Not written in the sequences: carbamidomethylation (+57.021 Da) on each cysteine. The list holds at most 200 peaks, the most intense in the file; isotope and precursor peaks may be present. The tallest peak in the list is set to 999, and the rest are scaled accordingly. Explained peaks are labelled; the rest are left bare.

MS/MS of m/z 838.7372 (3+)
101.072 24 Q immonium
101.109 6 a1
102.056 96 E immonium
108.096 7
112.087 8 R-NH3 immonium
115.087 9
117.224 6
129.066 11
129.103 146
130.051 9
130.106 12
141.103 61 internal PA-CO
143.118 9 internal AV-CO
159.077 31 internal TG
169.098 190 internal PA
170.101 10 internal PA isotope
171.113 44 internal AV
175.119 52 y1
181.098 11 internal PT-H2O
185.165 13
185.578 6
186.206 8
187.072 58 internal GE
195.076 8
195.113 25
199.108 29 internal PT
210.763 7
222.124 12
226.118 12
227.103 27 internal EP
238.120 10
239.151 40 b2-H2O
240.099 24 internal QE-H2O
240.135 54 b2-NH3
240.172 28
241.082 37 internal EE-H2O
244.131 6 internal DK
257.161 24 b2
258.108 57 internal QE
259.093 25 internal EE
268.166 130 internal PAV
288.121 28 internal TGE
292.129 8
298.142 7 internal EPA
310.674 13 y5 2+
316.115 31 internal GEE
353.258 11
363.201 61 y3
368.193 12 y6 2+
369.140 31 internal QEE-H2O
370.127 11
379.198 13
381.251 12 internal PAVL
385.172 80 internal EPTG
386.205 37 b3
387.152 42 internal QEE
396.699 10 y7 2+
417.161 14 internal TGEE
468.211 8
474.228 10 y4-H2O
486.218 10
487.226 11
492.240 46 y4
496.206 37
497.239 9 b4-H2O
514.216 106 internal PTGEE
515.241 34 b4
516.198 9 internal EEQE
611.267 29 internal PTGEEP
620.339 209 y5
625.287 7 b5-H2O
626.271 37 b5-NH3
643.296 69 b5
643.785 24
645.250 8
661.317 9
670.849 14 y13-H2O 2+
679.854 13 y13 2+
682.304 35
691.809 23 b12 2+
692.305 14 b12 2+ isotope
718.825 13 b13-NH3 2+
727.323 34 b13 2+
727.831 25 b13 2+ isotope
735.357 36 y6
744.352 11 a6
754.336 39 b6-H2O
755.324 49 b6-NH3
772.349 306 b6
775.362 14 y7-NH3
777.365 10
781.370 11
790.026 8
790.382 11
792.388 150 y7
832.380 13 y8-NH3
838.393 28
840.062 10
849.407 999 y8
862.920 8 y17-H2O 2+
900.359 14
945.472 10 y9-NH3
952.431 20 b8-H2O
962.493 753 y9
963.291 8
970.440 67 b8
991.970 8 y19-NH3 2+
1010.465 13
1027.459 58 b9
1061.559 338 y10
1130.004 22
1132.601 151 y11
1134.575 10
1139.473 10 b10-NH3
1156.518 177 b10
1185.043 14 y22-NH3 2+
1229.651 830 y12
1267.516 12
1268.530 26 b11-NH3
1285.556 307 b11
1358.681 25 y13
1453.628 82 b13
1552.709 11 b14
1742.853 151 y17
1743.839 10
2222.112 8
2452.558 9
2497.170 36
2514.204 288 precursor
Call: KQEEQEPTGEEPAVLGGDKESTR
Confidence in the match: 0.99
Modified residues: none | Calculated monoisotopic mass: 2513.1882 Da | Mass error: +0.6 ppm | Share of listed intensity explained: 91% | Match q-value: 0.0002 | From protein: DNA oxidative demethylase ALKBH2 (ALKBH2, Q6NS38) | Position in protein: 16-38

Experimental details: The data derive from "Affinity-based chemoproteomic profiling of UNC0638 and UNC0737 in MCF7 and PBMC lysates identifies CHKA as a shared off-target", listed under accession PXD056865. Sample origin: Homo sapiens. Conditions of this sample: strain: MCF7; material: whole cell lysate; extract: affinity pull-down on immobilised UNC0965 (biotinylated UNC0638). The protein sample was treated with trypsin for digestion. Instrument = Q Exactive. The software merged each recognised isotope cluster into one peak at charge 1.